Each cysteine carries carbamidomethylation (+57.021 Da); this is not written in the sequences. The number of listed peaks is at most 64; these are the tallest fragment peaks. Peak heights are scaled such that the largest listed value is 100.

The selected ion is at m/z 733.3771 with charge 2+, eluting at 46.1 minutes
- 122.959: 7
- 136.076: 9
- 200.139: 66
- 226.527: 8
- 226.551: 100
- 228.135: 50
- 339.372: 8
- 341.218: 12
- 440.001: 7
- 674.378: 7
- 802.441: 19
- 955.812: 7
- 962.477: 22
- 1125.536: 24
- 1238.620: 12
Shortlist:
1. NIIYCGASGAGLAAK - highly likely, 90%
Bond coverage: 5 of 14 | Measured neutral mass: 1464.740 Da | Order not fixed by the main ion series: N1-I2, G6-A7, S8-K15
Fragment assignments:
m/z 674.38: y8
m/z 802.44: y10
m/z 962.48: y11
m/z 1125.54: y12
m/z 1238.62: y13
m/z 228.14: b2
m/z 341.22: b3
m/z 200.14: a2
m/z 136.08: Y immonium

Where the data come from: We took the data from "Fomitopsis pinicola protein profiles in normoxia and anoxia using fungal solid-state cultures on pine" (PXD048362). Sample organism: Fomitopsis pinicola. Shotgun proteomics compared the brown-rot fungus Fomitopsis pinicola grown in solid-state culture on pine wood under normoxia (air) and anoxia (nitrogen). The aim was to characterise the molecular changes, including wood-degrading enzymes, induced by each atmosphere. The digestion used trypsin. Spectra from Orbitrap Exploris 480.